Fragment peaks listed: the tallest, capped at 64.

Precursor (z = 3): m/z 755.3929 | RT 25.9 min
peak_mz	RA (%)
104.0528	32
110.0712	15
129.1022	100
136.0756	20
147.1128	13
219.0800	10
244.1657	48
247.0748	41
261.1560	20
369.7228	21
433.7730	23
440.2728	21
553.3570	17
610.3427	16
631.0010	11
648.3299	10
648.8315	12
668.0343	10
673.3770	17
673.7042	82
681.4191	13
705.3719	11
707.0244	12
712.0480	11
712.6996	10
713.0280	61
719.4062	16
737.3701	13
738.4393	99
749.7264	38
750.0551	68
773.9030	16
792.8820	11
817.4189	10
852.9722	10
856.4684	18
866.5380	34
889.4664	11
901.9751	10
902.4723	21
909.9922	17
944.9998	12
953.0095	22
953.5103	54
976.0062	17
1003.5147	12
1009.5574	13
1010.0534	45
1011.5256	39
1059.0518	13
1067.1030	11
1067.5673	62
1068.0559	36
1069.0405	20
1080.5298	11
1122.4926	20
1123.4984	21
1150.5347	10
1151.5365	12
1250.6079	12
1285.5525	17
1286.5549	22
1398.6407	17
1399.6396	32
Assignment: MDLSNFREEYLKGQLHRK [99%]
PTMs: none | Molecular formula: C99H158N30O29S | Calculated monoisotopic mass: 2263.1532 Da | Precursor mass error: +1.6 ppm | Bonds covered: 10 of 17 | Protein's organism: Akkermansia muciniphila | Observed mass: 2263.157 Da | Residues whose order the peaks leave open: M1-D2, S4-E9, H16-R17
Interpreted peaks: 104.0528: Imm-M, 110.0712: Imm-H, 129.1022: y1-18, 136.0756: Imm-Y, 147.1128: y1, 219.0800: a2, 247.0748: b2, 369.7228: y6^2+, 433.7730: y7^2+, 440.2728: y3, 553.3570: y4, 681.4191: y5, 738.4393: y6, 749.7264: parent-17^3+, 750.0551: parent-17^3+ M+1, 866.5380: y7, 953.0095: y15^2+, 1009.5574: y16^2+, 1122.4926: b9, 1123.4984: b9 M+1, 1285.5525: b10, 1286.5549: b10 M+1, 1398.6407: b11

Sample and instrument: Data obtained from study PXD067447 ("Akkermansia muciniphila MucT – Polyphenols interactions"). The biological source of the sample is Akkermansia muciniphila ATCC BAA-835. Experimental condition: strain: MucT (ATCC BAA-835); material: cells; medium: basal medium; treatment: vehicle control; time: 21 h. For digestion, trypsin was used. Which instrument and fragmentation? Orbitrap Exploris 480 and HCD.